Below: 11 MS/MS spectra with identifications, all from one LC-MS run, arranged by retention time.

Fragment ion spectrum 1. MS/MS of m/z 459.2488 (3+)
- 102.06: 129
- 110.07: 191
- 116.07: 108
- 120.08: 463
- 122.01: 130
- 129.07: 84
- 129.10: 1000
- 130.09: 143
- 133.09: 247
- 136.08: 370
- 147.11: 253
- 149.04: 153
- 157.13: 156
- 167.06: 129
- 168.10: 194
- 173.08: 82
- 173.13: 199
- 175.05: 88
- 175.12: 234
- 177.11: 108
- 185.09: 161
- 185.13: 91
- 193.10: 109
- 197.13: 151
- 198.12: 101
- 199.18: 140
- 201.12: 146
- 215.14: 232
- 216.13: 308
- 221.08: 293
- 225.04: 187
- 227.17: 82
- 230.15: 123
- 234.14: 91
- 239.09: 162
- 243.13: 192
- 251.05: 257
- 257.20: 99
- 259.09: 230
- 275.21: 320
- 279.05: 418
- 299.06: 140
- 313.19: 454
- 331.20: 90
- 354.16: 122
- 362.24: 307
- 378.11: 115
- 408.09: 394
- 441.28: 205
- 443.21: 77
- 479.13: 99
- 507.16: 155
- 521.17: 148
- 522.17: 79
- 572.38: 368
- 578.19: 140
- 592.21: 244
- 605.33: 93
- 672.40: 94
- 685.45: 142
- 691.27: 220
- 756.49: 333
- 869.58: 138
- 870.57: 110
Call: VC[+45.9877]EEIAIIPSKK - highly likely
Explained peaks: 129.10 y1-H2O+, 313.19 int PSK, 408.09 int C[+45.9877]EE, 572.38 y5+, 756.49 y7+, 275.21 y2+, 362.24 y3+, 221.08 a2+, 147.11 y1+, 691.27 b6+, 441.28 y4-H2O+, 507.16 b4+, 521.17 int C[+45.9877]EEI, 130.09 y1-NH3+, 685.45 y6+, 869.58 y8+, 102.06 imm E, 230.15 y4++, 378.11 b3+, 257.20 y2-H2O+, 443.21 int EEIA

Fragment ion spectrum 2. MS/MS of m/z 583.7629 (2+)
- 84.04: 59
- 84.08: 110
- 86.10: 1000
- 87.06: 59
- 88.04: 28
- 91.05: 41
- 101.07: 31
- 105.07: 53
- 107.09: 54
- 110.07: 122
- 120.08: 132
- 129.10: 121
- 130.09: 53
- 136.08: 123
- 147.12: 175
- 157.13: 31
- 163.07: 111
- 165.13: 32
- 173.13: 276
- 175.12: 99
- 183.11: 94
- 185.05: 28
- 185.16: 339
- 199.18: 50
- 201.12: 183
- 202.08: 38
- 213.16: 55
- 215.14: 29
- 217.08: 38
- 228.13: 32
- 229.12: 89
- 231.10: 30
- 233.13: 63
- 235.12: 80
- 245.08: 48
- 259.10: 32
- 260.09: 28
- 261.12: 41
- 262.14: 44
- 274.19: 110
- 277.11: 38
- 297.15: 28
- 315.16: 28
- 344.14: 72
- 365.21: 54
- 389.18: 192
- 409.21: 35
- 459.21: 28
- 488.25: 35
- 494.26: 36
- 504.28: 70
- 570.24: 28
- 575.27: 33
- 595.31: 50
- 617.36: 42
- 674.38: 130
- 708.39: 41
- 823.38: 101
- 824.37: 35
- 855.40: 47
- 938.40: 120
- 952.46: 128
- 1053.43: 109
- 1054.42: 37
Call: LDDC[+45.9877]GLTEVR - highly likely
Explained peaks: 86.10 imm L/I, 201.12 a2+, 674.38 y6+, 938.40 y8+, 274.19 y2+, 1053.43 y9+, 823.38 y7+, 175.12 y1+, 229.12 b2+, 344.14 b3+, 504.28 y4+, 84.04 imm E-H2O, 617.36 y5+, 88.04 imm D

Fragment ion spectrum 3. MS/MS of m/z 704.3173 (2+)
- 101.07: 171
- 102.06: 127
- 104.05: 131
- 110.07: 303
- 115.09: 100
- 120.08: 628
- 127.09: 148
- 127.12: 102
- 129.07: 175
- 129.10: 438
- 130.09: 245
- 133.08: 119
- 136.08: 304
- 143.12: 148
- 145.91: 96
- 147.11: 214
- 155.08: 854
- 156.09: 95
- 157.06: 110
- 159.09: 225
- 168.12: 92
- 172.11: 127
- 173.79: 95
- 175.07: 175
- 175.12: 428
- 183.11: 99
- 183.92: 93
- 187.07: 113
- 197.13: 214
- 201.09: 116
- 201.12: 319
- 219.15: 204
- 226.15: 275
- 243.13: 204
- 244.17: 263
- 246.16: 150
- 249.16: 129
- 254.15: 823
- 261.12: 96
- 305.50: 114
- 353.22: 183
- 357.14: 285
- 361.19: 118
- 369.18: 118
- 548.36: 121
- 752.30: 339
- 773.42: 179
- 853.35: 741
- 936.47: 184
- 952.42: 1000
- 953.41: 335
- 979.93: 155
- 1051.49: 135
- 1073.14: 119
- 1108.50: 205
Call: DSPGVVTC[+45.9877]LDEAR - highly likely
Explained peaks: 952.42 y8+, 254.15 int PGV, 853.35 y7+, 175.12 y1+, 752.30 y6+, 357.14 b4+, 1108.50 y10+, 353.22 int PGVV, 175.07 a2+, 246.16 y2+, 1051.49 y9+, 102.06 imm E

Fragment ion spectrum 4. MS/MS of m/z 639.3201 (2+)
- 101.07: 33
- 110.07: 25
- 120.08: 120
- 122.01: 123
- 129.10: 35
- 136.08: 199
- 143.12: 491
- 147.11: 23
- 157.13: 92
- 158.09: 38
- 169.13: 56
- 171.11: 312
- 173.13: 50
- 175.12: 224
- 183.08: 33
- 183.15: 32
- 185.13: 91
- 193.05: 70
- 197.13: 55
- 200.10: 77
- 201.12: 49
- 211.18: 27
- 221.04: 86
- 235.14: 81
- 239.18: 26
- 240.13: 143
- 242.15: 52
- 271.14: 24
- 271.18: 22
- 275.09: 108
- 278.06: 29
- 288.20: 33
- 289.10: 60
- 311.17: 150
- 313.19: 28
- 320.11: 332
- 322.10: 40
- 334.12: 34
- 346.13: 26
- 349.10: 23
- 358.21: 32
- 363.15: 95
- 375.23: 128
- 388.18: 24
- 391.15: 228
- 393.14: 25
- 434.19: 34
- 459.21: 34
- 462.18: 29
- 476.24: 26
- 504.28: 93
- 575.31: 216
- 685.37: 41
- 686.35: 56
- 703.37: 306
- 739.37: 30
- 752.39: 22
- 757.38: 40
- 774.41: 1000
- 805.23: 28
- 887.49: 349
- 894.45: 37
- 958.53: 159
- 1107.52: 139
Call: GLC[+45.9877]AIAQAESLR - highly likely
Explained peaks: 774.41 y7+, 143.12 a2+, 887.49 y8+, 320.11 b3+, 171.11 b2+, 703.37 y6+, 391.15 b4+, 175.12 y1+, 575.31 y5+, 958.53 y9+, 1107.52 y10+, 375.23 y3+, 363.15 a4+, 504.28 y4+, 157.13 int AI-CO, 185.13 int AI, 221.04 int C[+45.9877]A, 200.10 int AQ, 193.05 int C[+45.9877]A-CO, 686.35 y6-NH3+, 173.13 int SL-CO, 201.12 int SL, 685.37 y6-H2O+, 757.38 y7-NH3+, 158.09 y1-NH3+, 334.12 int LC[+45.9877]A, 288.20 y2+, 101.07 imm Q, 358.21 y3-NH3+, 313.19 int IAQ, 271.14 int AQA, 271.18 y2-NH3+

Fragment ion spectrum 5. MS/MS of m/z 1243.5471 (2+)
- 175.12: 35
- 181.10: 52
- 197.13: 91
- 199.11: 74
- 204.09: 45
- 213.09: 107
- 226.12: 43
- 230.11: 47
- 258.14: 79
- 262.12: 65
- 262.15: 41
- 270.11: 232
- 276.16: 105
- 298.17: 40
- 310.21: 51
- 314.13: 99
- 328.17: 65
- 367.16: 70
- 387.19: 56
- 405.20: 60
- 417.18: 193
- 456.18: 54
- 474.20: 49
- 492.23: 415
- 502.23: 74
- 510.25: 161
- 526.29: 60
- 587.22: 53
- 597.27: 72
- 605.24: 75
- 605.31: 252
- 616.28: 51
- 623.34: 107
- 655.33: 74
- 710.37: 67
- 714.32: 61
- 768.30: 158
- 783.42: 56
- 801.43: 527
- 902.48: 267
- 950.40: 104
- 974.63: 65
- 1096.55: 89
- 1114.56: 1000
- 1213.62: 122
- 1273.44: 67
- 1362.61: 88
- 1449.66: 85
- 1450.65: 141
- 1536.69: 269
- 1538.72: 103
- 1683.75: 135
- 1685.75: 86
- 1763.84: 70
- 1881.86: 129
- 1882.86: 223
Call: MGFGPDPTFSSC[+45.9877]VPDTPVISEEK - highly likely
Explained peaks: 1114.56 y10+, 801.43 y7+, 492.23 y4+, 1536.69 y14+, 902.48 y8+, 605.31 y5+, 270.11 int GPD, 1882.86 y17+ isotope, 417.18 int FGPD, 510.25 int PDTPV, 1683.75 y15+, 1881.86 y17+, 1213.62 y11+, 623.34 int PDTPVI, 213.09 int PD, 276.16 y2+, 950.40 b9+, 314.13 int DPT, 197.13 int VP, 1096.55 y10-H2O+, 1362.61 y12+, 1449.66 y13+, 258.14 y2-H2O+, 605.24 b6+, 655.33 int PVISEE, 199.11 int PT, 367.16 int GPDP, 262.12 int GFG, 405.20 y3+, 783.42 y7-H2O+, 387.19 y3-H2O+, 587.22 b6-H2O+, 181.10 int PT-H2O, 310.21 int PVI, 298.17 int TPV

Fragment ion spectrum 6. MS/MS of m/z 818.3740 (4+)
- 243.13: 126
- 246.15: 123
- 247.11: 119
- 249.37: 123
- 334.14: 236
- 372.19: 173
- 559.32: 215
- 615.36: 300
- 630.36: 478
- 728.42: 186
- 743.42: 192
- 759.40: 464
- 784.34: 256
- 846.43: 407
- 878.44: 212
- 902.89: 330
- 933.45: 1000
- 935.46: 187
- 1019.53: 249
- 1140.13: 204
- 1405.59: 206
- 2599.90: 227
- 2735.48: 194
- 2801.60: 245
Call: AKVDEFPLC[+45.9877]GHMVSDEYEQLSSEALEAAR - highly likely
Explained peaks: 933.45 y9+, 630.36 y6+, 759.40 y7+, 846.43 y8+, 902.89 b16++, 559.32 y5+, 243.13 int LE, 246.15 y2+

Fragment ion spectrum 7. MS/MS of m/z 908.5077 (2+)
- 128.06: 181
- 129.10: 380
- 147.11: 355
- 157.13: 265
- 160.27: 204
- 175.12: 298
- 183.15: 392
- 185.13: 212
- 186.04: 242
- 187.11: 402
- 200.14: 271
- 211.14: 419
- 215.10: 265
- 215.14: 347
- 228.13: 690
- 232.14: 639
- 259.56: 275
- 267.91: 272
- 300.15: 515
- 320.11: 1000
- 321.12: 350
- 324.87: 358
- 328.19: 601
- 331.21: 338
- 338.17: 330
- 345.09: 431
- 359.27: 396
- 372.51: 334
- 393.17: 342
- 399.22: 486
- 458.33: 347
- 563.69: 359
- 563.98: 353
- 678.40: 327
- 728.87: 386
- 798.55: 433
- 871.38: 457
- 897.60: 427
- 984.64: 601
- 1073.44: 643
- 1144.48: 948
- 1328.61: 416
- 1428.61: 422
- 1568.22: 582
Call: GC[+45.9877]IVDANLSVLNLVIVK - highly likely
Explained peaks: 320.11 b3+, 984.64 y9+, 798.55 y7+, 897.60 y8+, 359.27 y3+, 129.10 y1-H2O+, 147.11 y1+, 458.33 y4+

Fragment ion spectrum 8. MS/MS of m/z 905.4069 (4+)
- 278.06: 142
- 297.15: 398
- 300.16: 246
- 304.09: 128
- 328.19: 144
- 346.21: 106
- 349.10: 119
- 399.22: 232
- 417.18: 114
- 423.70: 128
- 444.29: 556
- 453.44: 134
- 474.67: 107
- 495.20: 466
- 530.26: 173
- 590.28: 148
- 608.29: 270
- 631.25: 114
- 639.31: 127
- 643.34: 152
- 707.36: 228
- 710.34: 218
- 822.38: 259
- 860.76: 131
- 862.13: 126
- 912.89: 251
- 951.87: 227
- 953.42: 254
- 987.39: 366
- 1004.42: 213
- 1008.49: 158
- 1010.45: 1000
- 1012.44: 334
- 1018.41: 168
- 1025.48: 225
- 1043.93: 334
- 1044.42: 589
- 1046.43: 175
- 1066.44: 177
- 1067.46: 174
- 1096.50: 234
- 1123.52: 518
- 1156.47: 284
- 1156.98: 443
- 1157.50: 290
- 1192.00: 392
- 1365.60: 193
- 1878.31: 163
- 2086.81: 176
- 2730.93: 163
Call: AIVDC[+45.9877]GFEHPSEVQHEC[+45.9877]IPQAILGMDVLC[+45.9877]QAK - highly likely
Explained peaks: 1010.45 y9+, 1044.42 b18++ isotope, 1123.52 y10+, 495.20 y4+, 1156.98 b20++ isotope, 297.15 int PQA, 1192.00 b21++, 987.39 b17++, 1043.93 b18++, 1156.47 b20++, 608.29 y5+, 822.38 y7+, 953.42 y8+, 912.89 b16++, 399.22 b4+, 707.36 y6+, 1018.41 b9+, 328.19 y3-H2O+, 278.06 int C[+45.9877]Q, 304.09 int GMD, 349.10 int C[+45.9877]QA, 417.18 int LGMD, 346.21 y3+

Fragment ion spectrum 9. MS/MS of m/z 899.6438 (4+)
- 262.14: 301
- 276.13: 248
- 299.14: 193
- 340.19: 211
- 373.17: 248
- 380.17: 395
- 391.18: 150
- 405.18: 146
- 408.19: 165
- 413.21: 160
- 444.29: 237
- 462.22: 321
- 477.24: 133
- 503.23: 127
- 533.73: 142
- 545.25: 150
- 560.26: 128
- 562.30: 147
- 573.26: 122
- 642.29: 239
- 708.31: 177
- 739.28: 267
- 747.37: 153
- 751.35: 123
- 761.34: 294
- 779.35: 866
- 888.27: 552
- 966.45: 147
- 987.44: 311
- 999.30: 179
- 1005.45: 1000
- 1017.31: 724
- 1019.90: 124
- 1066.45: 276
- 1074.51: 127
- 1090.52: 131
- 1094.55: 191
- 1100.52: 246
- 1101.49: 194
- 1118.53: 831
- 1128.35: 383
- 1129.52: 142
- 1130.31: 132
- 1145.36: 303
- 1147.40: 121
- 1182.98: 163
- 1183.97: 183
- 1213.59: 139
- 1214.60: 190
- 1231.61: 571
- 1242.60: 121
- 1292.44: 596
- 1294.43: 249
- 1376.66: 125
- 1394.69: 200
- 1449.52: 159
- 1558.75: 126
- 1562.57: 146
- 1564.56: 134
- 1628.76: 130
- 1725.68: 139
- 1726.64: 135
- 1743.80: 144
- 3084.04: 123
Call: HPYFYAPELLYYANKYNGVFQEC[+45.9877]C[+45.9877]QAEDK - highly likely
Explained peaks: 1005.45 b8+, 779.35 b6+, 1118.53 b9+, 1017.31 y8+, 1292.44 y10+, 1231.61 b10+, 888.27 y7+, 380.17 b3-H2O+, 1128.35 y9-NH3+, 462.22 y4+, 987.44 b8-H2O+, 1145.36 y9+, 262.14 y2+, 761.34 b6-H2O+, 739.28 y6+, 276.13 int FQ, 373.17 y3-H2O+, 1100.52 b9-H2O+, 642.29 int PYFYA, 340.19 int PEL, 1394.69 b11+, 1214.60 b10-H2O+ isotope, 999.30 y8-H2O+, 708.31 b5+, 408.19 int PYF, 1182.98 y19++, 545.25 b4+, 391.18 y3+, 1562.57 y13+, 1213.59 b10-H2O+, 477.24 int YANK, 1628.76 b13+, 503.23 b8++, 1074.51 b17++, 1376.66 b11-H2O+, 1019.90 y17++, 751.35 a6+, 573.26 y5-NH3+

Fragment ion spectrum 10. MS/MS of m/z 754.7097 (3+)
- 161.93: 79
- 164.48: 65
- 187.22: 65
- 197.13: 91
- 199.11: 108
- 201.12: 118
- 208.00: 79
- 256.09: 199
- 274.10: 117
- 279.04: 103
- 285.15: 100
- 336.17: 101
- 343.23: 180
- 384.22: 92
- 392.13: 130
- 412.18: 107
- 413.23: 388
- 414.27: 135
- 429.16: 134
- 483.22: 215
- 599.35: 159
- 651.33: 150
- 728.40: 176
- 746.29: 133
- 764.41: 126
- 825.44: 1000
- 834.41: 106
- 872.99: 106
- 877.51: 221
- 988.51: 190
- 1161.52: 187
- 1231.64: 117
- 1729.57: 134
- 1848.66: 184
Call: DGTVLC[+45.9877]ELINGLYPEGQAPVK - highly likely
Explained peaks: 825.44 y8+, 413.23 y8++, 483.22 int PEGQA, 256.09 b3-H2O+, 988.51 y9+, 1161.52 b11+, 343.23 y3+, 728.40 y7+, 599.35 y6+, 414.27 y4+, 746.29 b7-H2O+, 392.13 int LC[+45.9877]E, 201.12 int TV, 274.10 b3+, 412.18 int PEGQ, 279.04 int C[+45.9877]E, 285.15 int ING, 197.13 int PV

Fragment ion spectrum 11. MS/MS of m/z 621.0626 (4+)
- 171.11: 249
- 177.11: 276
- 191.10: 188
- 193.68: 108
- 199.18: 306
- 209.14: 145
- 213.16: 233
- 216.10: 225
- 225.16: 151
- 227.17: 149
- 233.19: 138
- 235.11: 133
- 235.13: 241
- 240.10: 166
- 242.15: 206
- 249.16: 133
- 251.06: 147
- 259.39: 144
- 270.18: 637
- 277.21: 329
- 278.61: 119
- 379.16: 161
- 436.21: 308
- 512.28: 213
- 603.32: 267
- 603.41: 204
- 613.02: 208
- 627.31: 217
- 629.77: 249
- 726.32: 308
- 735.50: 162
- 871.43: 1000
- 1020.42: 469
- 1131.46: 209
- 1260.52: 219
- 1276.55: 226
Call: GLVLIAFSQYLQQC[+45.9877]PFDEHVK - highly likely
Explained peaks: 871.43 y7+, 270.18 b3+, 1020.42 y8+, 436.21 y7++, 199.18 int LI-CO, 629.77 y10-H2O++, 171.11 b2+, 213.16 int LV, 1276.55 y10+, 216.10 int SQ, 627.31 y5+, 512.28 y4+, 1131.46 y9-NH3+, 242.15 int LQ, 379.16 int SQY, 227.17 int LI, 235.11 int FS

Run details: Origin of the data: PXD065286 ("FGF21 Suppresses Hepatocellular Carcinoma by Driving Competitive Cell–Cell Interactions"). Taxonomy: Canis lupus familiaris. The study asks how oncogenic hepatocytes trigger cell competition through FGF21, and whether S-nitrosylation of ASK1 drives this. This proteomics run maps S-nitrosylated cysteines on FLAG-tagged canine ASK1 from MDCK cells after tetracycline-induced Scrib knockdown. Recorded for this sample: strain: MDCK; material: cells; genotype: FLAG-tagged ASK1 stable expression with tetracycline-inducible Scrib shRNA; extract: biotin switch, anti-FLAG immunoprecipitation of ASK1, trypsin digest. Proteins were proteolysed with trypsin. The measurements were made on Q Exactive.